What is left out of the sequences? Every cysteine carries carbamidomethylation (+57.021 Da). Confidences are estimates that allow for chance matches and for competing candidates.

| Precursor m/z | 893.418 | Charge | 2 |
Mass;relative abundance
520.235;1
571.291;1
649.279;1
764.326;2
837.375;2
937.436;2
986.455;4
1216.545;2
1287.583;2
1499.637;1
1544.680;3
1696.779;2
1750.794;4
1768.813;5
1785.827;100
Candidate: LQQEATEHVTESEER
Certainty: 0.90
PTMs: none
Formula: C72H116N22O31
Intensity explained: 89%
Bonds covered: 7 of 14
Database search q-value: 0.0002
Protein: EMILIN-1 (Emilin1, Q99K41)
Residues: 693-707
Organism: Mus musculus
Measured neutral mass: 1784.821 Da
Fragment assignments: 520.235 y4 | 649.279 y5 | 764.326 y13-NH3^2+ | 937.436 b8 | 986.455 y8 | 1216.545 y10 | 1287.583 y11 | 1544.680 y13 | 1785.827 prec

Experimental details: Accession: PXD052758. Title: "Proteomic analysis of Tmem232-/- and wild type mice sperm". Sample origin: Mus musculus. The sample: material: sperm from caudal epididymis; time: 8 weeks old; multiplexed genotypes: Tmem232 knockout and wild type. Proteins were proteolysed with trypsin. Instrument of acquisition: timsTOF Pro. Charge deconvolution was applied to those fragments whose charge was readable.